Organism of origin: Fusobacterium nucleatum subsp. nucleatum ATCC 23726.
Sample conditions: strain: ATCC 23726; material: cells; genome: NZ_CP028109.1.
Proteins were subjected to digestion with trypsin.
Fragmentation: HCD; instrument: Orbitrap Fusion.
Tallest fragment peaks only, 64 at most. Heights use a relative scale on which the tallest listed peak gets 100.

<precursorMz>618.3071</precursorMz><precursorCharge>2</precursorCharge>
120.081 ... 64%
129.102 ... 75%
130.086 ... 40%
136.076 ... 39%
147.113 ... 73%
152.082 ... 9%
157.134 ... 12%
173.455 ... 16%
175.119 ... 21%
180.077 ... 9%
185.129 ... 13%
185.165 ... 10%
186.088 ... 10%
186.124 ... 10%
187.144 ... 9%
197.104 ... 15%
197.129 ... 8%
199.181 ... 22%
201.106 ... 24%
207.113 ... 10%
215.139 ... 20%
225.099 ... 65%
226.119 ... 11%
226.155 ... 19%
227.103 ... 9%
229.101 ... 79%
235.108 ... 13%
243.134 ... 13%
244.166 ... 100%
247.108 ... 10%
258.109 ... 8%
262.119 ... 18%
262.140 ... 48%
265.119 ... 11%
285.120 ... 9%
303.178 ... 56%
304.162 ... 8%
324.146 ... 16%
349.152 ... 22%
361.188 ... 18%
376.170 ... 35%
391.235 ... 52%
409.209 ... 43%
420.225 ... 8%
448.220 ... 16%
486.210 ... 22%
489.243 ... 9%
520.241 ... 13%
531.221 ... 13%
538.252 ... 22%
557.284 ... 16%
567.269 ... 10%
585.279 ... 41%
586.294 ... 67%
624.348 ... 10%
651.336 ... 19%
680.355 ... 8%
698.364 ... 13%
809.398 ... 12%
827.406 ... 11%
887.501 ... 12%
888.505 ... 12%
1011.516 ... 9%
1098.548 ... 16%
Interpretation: HSFNVLEFDK
Est. probability: 0.99
PTMs: none | Calculated monoisotopic mass: 1234.5982 Da | Precursor error: +1.1 ppm | Explained intensity: 45% | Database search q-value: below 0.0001 | Protein: Endonuclease MutS2 (mutS2, Q8RIK8) | Protein positions: 4-13 | Taxon: Fusobacterium nucleatum
Assigned peaks: F immonium at 120.081, y(1)-H2O at 129.102, y(1)-NH3 at 130.086, y(1) at 147.113, a(2) at 197.104, b(2) at 225.099, y(2) at 262.140, internal SFN at 349.152, internal FNV at 361.188, y(3) at 409.209, internal SFNV at 448.220, b(4) at 486.210, y(4)-H2O at 520.241, y(4) at 538.252, a(5) at 557.284, b(5)-H2O at 567.269, b(5) at 585.279, y(5) at 651.336, b(6)-H2O at 680.355, b(6) at 698.364, b(7)-H2O at 809.398, b(7) at 827.406, y(8) at 1011.516, y(9) at 1098.548